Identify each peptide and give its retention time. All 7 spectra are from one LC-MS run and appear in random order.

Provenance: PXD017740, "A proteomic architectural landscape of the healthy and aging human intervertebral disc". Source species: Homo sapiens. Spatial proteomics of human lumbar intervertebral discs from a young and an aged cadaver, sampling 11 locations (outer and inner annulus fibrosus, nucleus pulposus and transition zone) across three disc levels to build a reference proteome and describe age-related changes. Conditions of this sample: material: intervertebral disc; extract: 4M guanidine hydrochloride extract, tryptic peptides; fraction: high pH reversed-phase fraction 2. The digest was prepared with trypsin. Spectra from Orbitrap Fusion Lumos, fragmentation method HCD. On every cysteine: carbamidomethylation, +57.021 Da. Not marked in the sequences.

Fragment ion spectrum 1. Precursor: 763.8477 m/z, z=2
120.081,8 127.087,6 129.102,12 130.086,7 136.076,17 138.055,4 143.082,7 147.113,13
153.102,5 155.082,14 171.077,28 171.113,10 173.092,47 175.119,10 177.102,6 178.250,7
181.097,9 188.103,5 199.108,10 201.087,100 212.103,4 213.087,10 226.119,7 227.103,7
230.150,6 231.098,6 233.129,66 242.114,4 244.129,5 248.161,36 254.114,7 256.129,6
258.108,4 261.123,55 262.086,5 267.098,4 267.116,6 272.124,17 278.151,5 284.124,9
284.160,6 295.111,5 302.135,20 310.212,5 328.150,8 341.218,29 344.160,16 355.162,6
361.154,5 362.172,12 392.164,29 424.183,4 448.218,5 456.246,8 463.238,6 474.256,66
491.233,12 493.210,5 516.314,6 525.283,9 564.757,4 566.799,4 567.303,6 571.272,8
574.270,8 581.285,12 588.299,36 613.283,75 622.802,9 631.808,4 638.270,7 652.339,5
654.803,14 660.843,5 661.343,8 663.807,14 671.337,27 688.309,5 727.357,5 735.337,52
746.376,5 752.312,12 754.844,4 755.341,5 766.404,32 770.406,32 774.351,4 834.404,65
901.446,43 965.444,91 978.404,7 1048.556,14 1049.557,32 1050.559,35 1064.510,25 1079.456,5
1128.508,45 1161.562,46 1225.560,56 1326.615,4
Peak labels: 147.11 -> y1; 248.16 -> y2; 474.26 -> y4; 588.30 -> y5; 735.34 -> y6; 834.40 -> y7; 965.44 -> y8; 1128.51 -> y9; 564.76 -> y9²⁺; 1225.56 -> y10; 613.28 -> y10²⁺; 1326.62 -> y11; 663.81 -> y11²⁺; 201.09 -> b2; 302.14 -> b3; 129.10 -> y1-H2O; 130.09 -> y1-NH3; 230.15 -> y2-H2O; 456.25 -> y4-H2O; 571.27 -> y5-NH3; 671.34 -> y6-CH4SO; 770.41 -> y7-CH4SO; 901.45 -> y8-CH4SO; 1064.51 -> y9-CH4SO; 1161.56 -> y10-CH4SO; 581.29 -> y10-CH4SO²⁺; 631.81 -> y11-CH4SO²⁺; 654.80 -> y11-H2O²⁺; 284.12 -> b3-H2O; 774.35 -> b7-H2O; 173.09 -> a2; 754.84 -> prec-H2O²⁺; 755.34 -> prec-NH3²⁺; 171.11 -> TP-CO internal; 181.10 -> TP-H2O internal; 199.11 -> TP internal; 212.10 -> NP internal; 213.09 -> ET-H2O internal; 227.10 -> PE internal; 231.10 -> ET internal; 233.13 -> PY-CO internal; 261.12 -> PY internal; 262.09 -> M(+15.99)N internal; 267.12 -> YM-CO internal; 295.11 -> YM internal; 328.15 -> ETP internal; 344.16 -> TPY-H2O internal; 361.15 -> VM(+15.99)N internal; 362.17 -> TPY internal; 392.16 -> PYM internal; 491.23 -> PYMV internal; 493.21 -> TPYM internal; 638.27 -> PYMVM(+15.99) internal; 752.31 -> PYMVM(+15.99)N internal; 136.08 -> immonium Y
Proposed peptides: {"AETPYMVM(+15.99)NPETK": "99%"}
Retention time: 48.8 min

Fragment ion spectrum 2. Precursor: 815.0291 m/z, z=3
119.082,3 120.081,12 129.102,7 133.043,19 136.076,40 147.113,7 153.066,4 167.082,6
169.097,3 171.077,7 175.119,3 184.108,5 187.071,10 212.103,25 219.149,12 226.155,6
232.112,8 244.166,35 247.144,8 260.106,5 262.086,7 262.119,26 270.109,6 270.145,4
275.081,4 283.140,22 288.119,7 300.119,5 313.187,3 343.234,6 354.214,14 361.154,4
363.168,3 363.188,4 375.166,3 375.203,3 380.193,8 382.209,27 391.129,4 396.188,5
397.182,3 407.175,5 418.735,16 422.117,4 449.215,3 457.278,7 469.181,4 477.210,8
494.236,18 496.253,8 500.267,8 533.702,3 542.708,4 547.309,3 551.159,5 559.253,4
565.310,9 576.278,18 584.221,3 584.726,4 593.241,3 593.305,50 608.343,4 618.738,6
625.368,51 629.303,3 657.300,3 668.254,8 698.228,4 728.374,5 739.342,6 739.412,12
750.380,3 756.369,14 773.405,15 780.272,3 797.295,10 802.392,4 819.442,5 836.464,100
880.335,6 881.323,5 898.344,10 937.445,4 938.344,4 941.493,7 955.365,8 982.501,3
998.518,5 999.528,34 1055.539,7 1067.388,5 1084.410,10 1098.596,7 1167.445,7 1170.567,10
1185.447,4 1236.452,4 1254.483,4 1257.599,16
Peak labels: 147.11 -> y1; 244.17 -> y2; 343.23 -> y3; 457.28 -> y4; 625.37 -> y6; 313.19 -> y6²⁺; 739.41 -> y7; 836.46 -> y8; 418.74 -> y8²⁺; 999.53 -> y9; 500.27 -> y9²⁺; 1098.60 -> y10; 247.14 -> b2; 407.18 -> b3; 668.25 -> b5; 797.30 -> b6; 898.34 -> b7; 955.37 -> b8; 1084.41 -> b9; 1185.45 -> b10; 129.10 -> y1-H2O; 226.16 -> y2-H2O; 608.34 -> y6-NH3; 819.44 -> y8-NH3; 982.50 -> y9-NH3; 780.27 -> b6-NH3; 880.34 -> b7-H2O; 881.32 -> b7-NH3; 938.34 -> b8-NH3; 1067.39 -> b9-NH3; 1167.45 -> b10-H2O; 219.15 -> a2; 169.10 -> PA internal; 184.11 -> PN-CO internal; 187.07 -> GE internal; 212.10 -> PN internal; 232.11 -> CV-CO internal; 260.11 -> CV internal; 262.09 -> NM(+15.99) internal; 270.11 -> ETG-H2O internal; 275.08 -> CN internal; 283.14 -> NPA internal; 288.12 -> ETG internal; 361.15 -> TCV internal; 375.17 -> YPN internal; 380.19 -> PNPA internal; 382.21 -> PANV internal; 391.13 -> NM(+15.99)E internal; 397.18 -> NPAN internal; 422.12 -> CNM(+15.99) internal; 494.24 -> PNPAN internal; 551.16 -> CNM(+15.99)E internal; 593.31 -> PNPANV internal; 120.08 -> immonium F; 133.04 -> immonium C(cam); 136.08 -> immonium Y
Proposed peptides: {"VFCNM(+15.99)ETGETCVYPNPANVPK": "99%"}
Retention time: 82.9 min

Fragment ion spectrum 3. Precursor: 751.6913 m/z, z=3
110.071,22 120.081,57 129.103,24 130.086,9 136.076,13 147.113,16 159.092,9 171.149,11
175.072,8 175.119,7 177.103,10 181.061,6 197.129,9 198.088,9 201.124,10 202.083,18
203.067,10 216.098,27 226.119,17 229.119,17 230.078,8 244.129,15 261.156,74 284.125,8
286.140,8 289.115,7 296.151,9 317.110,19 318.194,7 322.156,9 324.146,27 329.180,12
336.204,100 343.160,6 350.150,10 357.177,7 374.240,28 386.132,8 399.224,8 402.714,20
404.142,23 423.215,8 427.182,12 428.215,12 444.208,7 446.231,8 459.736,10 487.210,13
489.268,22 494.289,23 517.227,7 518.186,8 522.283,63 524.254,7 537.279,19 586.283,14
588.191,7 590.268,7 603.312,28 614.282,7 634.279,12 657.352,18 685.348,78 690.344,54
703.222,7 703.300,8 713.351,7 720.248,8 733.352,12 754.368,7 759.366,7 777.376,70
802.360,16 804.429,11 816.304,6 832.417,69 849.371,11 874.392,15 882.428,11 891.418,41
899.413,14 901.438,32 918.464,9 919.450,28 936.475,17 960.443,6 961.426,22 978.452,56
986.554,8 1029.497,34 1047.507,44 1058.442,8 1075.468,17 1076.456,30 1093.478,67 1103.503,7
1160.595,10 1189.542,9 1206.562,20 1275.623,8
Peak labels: 147.11 -> y1; 261.16 -> y2; 374.24 -> y3; 489.27 -> y4; 603.31 -> y5; 690.34 -> y6; 777.38 -> y7; 891.42 -> y8; 978.45 -> y9; 1093.48 -> y10; 1206.56 -> y11; 336.20 -> b3; 522.28 -> b4; 685.35 -> b5; 832.42 -> b6; 919.45 -> b7; 1047.51 -> b8; 524.25 -> b8²⁺; 1160.60 -> b9; 1275.62 -> b10; 129.10 -> y1-H2O; 130.09 -> y1-NH3; 244.13 -> y2-NH3; 586.28 -> y5-NH3; 759.37 -> y7-H2O; 874.39 -> y8-NH3; 960.44 -> y9-H2O; 961.43 -> y9-NH3; 1075.47 -> y10-H2O; 1076.46 -> y10-NH3; 1189.54 -> y11-NH3; 318.19 -> b3-H2O; 901.44 -> b7-H2O; 1029.50 -> b8-H2O; 171.15 -> a2; 494.29 -> a4; 657.35 -> a5; 175.07 -> SS internal; 198.09 -> SQ-H2O internal; 201.12 -> LD-CO internal; 202.08 -> SN internal; 203.07 -> DS internal; 216.10 -> SQ internal; 229.12 -> LD internal; 230.08 -> ND internal; 289.12 -> SNS internal; 296.15 -> HW-CO internal; 317.11 -> DSN internal; 322.16 -> WY-CO internal; 324.15 -> HW internal; 343.16 -> NDI internal; 350.15 -> WY internal; 357.18 -> QLD internal; 404.14 -> DSNS internal; 423.22 -> VHW internal; 444.21 -> SQLD internal; 487.21 -> HWY internal; 634.28 -> HWYF internal; 110.07 -> immonium H; 120.08 -> immonium F; 136.08 -> immonium Y; 159.09 -> immonium W
Proposed peptides: {"VVHWYFSQLDSNSSNDINK": "99%"}
Retention time: 95.9 min

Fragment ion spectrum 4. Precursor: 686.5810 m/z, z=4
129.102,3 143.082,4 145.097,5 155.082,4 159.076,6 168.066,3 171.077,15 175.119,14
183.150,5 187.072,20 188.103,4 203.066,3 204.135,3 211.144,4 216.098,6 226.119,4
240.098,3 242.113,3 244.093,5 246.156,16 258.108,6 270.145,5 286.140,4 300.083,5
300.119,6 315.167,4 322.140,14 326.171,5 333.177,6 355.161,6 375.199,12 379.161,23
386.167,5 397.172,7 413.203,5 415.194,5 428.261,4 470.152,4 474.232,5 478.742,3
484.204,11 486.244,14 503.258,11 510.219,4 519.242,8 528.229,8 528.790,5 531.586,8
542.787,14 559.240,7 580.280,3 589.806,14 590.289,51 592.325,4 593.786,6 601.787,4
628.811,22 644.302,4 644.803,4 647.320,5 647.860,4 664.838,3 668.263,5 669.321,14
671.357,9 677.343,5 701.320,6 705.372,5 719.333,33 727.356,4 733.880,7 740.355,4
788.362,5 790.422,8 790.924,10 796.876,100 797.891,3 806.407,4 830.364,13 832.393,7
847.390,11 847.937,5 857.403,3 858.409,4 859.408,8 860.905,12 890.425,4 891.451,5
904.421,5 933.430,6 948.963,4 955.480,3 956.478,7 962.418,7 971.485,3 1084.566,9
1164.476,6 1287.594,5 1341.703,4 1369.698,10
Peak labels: 175.12 -> y1; 246.16 -> y2; 375.20 -> y3; 188.10 -> y3²⁺; 503.26 -> y4; 590.29 -> y5; 719.33 -> y6; 847.39 -> y7; 962.42 -> y8; 1164.48 -> y10; 187.07 -> b2; 286.14 -> b3; 790.42 -> b8; 628.81 -> b12²⁺; 1369.70 -> b13; 733.88 -> b14²⁺; 847.94 -> b16²⁺; 891.45 -> b17²⁺; 948.96 -> b18²⁺; 701.32 -> y6-H2O; 830.36 -> y7-NH3; 415.19 -> y7-H2O²⁺; 159.08 -> a2; 1341.70 -> a13; 326.17 -> EVP internal; 413.20 -> PLDS internal; 528.23 -> PLDSD internal
Proposed peptides: {"GEVPGPRPHSQNLPLDSDQESQEAR": "99%"}
Retention time: 40.5 min

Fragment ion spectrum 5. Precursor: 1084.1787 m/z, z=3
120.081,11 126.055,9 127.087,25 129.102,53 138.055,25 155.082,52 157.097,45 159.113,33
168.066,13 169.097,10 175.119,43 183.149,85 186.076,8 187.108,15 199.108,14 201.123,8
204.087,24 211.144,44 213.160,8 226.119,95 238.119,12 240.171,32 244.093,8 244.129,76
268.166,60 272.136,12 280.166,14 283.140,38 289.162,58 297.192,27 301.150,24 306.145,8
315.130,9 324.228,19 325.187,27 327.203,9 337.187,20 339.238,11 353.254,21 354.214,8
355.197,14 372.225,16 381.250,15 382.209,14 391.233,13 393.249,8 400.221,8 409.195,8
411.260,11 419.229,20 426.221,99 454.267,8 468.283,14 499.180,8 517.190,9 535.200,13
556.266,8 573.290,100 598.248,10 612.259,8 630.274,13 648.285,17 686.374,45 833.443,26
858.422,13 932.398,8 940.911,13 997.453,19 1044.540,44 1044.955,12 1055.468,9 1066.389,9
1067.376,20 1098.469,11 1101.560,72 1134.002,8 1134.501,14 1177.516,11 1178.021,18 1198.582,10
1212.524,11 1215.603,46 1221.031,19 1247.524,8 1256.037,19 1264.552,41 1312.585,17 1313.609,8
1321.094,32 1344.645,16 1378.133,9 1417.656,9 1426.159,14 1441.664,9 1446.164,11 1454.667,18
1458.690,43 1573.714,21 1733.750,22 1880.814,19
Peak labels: 175.12 -> y1; 289.16 -> y2; 426.22 -> y3; 573.29 -> y4; 686.37 -> y5; 833.44 -> y6; 1044.54 -> y8; 1101.56 -> y9; 1215.60 -> y10; 1344.65 -> y11; 1458.69 -> y12; 1573.71 -> y13; 1733.75 -> y14; 1880.81 -> y15; 940.91 -> y15²⁺; 997.45 -> y16²⁺; 1134.00 -> y19²⁺; 1177.52 -> y20²⁺; 1221.03 -> y21²⁺; 1264.55 -> y22²⁺; 1321.09 -> y23²⁺; 1426.16 -> y25²⁺; 1454.67 -> y26²⁺; 157.10 -> b2; 244.13 -> b3; 400.22 -> b5; 272.14 -> y2-NH3; 409.20 -> y3-NH3; 556.27 -> y4-NH3; 1198.58 -> y10-NH3; 1441.66 -> y12-NH3; 932.40 -> y15-NH3²⁺; 1212.52 -> y21-NH3²⁺; 1256.04 -> y22-NH3²⁺; 1312.59 -> y23-NH3²⁺; 1417.66 -> y25-NH3²⁺; 1446.16 -> y26-NH3²⁺; 226.12 -> b3-H2O; 325.19 -> b4-H2O; 382.21 -> b5-H2O; 129.10 -> a2; 372.23 -> a5; 127.09 -> GP-CO internal; 155.08 -> GP internal; 159.11 -> VS-CO internal; 169.10 -> VS-H2O internal; 183.15 -> PI-CO internal; 187.11 -> VS internal; 201.12 -> LS internal; 211.14 -> PI internal; 244.09 -> NE internal; 268.17 -> GPI internal; 324.23 -> PIL internal; 381.25 -> GPIL internal; 411.26 -> PILS internal; 120.08 -> immonium F; 1134.50 -> y19²⁺ isotope; 1178.02 -> y20²⁺ isotope
Proposed peptides: {"GVSVGPILSSSASDIFCDNENGPNFLFHNR": "99%"}
Retention time: 149.1 min

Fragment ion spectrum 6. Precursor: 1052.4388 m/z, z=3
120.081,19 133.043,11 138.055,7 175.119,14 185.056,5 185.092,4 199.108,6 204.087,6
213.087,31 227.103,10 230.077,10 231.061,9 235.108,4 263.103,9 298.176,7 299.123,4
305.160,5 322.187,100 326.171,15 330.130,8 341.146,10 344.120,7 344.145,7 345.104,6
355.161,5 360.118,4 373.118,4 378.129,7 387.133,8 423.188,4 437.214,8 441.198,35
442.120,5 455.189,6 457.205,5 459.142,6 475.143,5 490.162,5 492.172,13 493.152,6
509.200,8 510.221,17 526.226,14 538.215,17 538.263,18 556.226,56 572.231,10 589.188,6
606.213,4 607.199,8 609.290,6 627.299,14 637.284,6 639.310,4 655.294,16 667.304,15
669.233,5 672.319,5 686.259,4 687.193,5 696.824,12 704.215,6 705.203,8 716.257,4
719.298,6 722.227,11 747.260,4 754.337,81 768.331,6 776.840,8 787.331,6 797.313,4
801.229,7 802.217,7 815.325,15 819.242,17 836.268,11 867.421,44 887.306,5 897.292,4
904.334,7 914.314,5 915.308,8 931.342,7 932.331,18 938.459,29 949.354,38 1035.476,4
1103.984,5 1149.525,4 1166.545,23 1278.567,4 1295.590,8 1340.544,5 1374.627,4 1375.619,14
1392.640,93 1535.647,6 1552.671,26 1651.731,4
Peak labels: 175.12 -> y1; 322.19 -> y2; 437.21 -> y3; 538.26 -> y4; 667.30 -> y5; 754.34 -> y6; 867.42 -> y7; 938.46 -> y8; 1166.55 -> y10; 1295.59 -> y11; 1392.64 -> y12; 696.82 -> y12²⁺; 1552.67 -> y13; 776.84 -> y13²⁺; 1651.73 -> y14; 1103.98 -> y19²⁺; 231.06 -> b2; 378.13 -> b3; 493.15 -> b4; 607.20 -> b5; 722.23 -> b6; 836.27 -> b7; 949.35 -> b8; 305.16 -> y2-NH3; 1035.48 -> y9-NH3; 1149.53 -> y10-NH3; 1278.57 -> y11-NH3; 1374.63 -> y12-H2O; 1375.62 -> y12-NH3; 1535.65 -> y13-NH3; 768.33 -> y13-NH3²⁺; 360.12 -> b3-H2O; 475.14 -> b4-H2O; 589.19 -> b5-H2O; 704.22 -> b6-H2O; 705.20 -> b6-NH3; 819.24 -> b7-NH3; 931.34 -> b8-H2O; 932.33 -> b8-NH3; 185.09 -> PD-CO internal; 199.11 -> PE-CO internal; 213.09 -> PD internal; 227.10 -> PE internal; 230.08 -> DN internal; 235.11 -> DF-CO internal; 263.10 -> DF internal; 326.17 -> IPD internal; 330.13 -> DDV internal; 341.15 -> PEN internal; 344.12 -> NDN internal; 344.15 -> DID internal; 345.10 -> DND internal; 387.13 -> CPE internal; 441.20 -> PDID internal; 455.19 -> PENN internal; 457.21 -> NDNI internal; 490.16 -> DDVC internal; 492.17 -> DFDN internal; 526.23 -> PENNA internal; 556.23 -> PDIDD internal; 639.31 -> PENNAI internal; 655.29 -> PDIDDV internal; 120.08 -> immonium F; 133.04 -> immonium C(cam)
Proposed peptides: {"DDFDNDNIPDIDDVCPENNAISETDFR": "99%"}
Retention time: 142.9 min

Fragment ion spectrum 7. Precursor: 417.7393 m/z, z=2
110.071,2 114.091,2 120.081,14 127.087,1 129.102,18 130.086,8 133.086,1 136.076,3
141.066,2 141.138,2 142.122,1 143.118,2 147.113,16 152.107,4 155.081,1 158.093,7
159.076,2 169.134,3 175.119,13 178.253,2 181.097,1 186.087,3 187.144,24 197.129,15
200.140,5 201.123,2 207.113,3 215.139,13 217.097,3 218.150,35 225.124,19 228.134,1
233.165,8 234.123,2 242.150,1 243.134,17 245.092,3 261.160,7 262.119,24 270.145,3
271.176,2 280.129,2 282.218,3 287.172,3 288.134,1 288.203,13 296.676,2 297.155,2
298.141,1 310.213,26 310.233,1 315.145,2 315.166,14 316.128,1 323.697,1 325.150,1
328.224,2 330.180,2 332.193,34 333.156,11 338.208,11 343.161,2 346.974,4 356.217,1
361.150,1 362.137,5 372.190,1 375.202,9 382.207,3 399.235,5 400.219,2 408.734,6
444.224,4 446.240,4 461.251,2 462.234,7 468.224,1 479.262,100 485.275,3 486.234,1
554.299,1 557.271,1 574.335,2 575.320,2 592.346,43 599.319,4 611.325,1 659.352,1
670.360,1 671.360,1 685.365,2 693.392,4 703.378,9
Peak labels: 147.11 -> y1; 218.15 -> y2; 332.19 -> y3; 479.26 -> y4; 592.35 -> y5; 296.68 -> y5²⁺; 243.13 -> b2; 356.22 -> b3; 129.10 -> y1-H2O; 130.09 -> y1-NH3; 200.14 -> y2-H2O; 201.12 -> y2-NH3; 315.17 -> y3-NH3; 461.25 -> y4-H2O; 462.23 -> y4-NH3; 575.32 -> y5-NH3; 225.12 -> b2-H2O; 338.21 -> b3-H2O; 485.28 -> b4-H2O; 599.32 -> b5-H2O; 670.36 -> b6-H2O; 215.14 -> a2; 328.22 -> a3; 408.73 -> prec-H2O²⁺; 158.09 -> NA-CO internal; 186.09 -> NA internal; 233.17 -> IF-CO internal; 234.12 -> FN-CO internal; 261.16 -> IF internal; 262.12 -> FN internal; 333.16 -> FNA internal; 375.20 -> IFN internal; 446.24 -> IFNA internal; 120.08 -> immonium F
Proposed peptides: {"EIIFNAK": "98%"}
Retention time: 129.9 min